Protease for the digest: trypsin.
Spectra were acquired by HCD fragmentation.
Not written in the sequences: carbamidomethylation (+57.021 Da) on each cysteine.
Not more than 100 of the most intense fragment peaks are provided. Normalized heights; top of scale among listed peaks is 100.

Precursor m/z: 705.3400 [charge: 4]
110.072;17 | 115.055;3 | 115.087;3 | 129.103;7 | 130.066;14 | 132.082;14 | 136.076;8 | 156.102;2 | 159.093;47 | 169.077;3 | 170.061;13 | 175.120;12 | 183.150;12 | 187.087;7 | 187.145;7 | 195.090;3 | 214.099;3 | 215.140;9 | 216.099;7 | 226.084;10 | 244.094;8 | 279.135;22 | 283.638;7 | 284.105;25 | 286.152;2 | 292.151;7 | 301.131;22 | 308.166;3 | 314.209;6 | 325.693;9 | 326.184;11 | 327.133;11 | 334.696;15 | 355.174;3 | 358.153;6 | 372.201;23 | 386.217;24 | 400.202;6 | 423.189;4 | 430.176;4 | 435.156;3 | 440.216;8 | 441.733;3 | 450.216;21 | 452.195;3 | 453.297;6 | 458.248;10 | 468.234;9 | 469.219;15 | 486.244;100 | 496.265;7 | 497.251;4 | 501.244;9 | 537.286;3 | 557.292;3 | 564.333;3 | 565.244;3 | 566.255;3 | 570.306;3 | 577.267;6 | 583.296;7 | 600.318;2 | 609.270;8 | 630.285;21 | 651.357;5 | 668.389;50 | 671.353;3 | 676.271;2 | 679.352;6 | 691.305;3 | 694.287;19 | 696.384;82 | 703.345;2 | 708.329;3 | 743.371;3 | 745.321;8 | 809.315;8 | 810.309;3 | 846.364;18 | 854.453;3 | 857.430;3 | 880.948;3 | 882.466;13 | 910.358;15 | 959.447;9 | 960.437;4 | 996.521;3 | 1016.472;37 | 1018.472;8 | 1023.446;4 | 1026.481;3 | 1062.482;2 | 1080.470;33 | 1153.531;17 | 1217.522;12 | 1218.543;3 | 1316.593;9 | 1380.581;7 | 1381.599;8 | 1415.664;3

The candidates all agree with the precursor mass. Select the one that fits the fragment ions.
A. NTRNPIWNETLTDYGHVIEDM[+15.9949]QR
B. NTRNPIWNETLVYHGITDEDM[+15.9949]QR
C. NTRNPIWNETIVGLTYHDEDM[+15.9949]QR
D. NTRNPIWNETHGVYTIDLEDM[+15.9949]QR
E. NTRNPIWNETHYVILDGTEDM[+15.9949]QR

(B)
Matched ions (b and y): 14 for A, 21 for B, 16 for C, 14 for D and 15 for E.

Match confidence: 99%
Peak identities: 175.12 is y1 | 450.22 is y3 | 565.24 is y4 | 694.29 is y5 | 809.32 is y6 | 910.36 is y7 | 1023.45 is y8 | 1080.47 is y9 | 1217.52 is y10 | 609.27 is y10++ | 1380.58 is y11 | 708.33 is y17+++ | 216.10 is b2 | 372.20 is b3 | 486.24 is b4 | 583.30 is b5 | 292.15 is b5++ | 696.38 is b6 | 882.47 is b7 | 441.73 is b7++ | 996.52 is b8 | 286.15 is y2-NH3 | 386.22 is y3-CH4SO | 501.24 is y4-CH4SO | 630.29 is y5-CH4SO | 676.27 is y5-H2O | 846.36 is y7-CH4SO | 959.45 is y8-CH4SO | 1016.47 is y9-CH4SO | 1153.53 is y10-CH4SO | 577.27 is y10-CH4SO++ | 1316.59 is y11-CH4SO | 1415.66 is y12-CH4SO | 960.44 is y16-NH3++ | 355.17 is b3-NH3 | 468.23 is b4-H2O | 469.22 is b4-NH3 | 283.64 is b5-NH3++ | 679.35 is b6-NH3 | 458.25 is a4 | 668.39 is a6 | 187.15 is int TL-CO | 195.09 is int HG | 215.14 is int TL | 226.08 is int NE-H2O | 244.09 is int NE | 301.13 is int WN | 314.21 is int TLV | 358.15 is int YHG | 400.20 is int VYH | 430.18 is int WNE | 110.07 is imm. H | 136.08 is imm. Y | 159.09 is imm. W